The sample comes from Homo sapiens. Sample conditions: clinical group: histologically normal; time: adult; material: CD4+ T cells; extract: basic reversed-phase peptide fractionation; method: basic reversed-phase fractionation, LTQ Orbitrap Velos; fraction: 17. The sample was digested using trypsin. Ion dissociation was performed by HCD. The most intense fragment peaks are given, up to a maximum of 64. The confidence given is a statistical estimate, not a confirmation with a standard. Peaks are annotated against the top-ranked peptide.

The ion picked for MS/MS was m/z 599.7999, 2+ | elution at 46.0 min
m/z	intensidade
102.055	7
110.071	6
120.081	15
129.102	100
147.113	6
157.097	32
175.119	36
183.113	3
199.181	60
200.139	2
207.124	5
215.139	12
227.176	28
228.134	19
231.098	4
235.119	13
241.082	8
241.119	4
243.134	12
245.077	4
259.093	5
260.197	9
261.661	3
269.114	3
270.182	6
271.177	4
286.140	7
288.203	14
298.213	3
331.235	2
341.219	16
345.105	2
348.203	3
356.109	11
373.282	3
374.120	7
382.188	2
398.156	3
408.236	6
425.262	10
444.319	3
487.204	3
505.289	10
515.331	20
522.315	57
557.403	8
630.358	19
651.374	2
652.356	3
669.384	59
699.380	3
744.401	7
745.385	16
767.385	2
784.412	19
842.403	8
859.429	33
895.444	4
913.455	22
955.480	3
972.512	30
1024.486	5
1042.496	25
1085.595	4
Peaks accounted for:
175.119	y1
288.203	y2
425.262	y3
522.315	y4
261.661	y4²⁺
669.384	y5
784.412	y6
913.455	y7
1042.496	y8
157.097	b1
286.140	b2
271.177	y2-NH3
408.236	y3-NH3
505.289	y4-NH3
652.356	y5-NH3
767.385	y6-NH3
895.444	y7-H2O
129.102	a1
207.124	int. PH-CO
231.098	int. EE-CO
235.119	int. PH
241.082	int. EE-H2O
245.077	int. ED
259.093	int. EE
348.203	int. PHI
356.109	int. EED-H2O
374.120	int. EED
382.188	int. FPH
102.055	imm(E)
110.071	imm(H)
120.081	imm(F)
Best match: (carb)-IEEDFPHIR (confidence 99%)
Modified residues: carbamylation on the N-terminus; Elemental formula: C53H79N15O17; Explained intensity: 59%; Cleavages seen: 8 of 8; From protein: Sister chromatid cohesion protein PDS5 homolog B (PDS5B, Q9NTI5); Location: 699-707; Precursor neutral mass: 1197.585 Da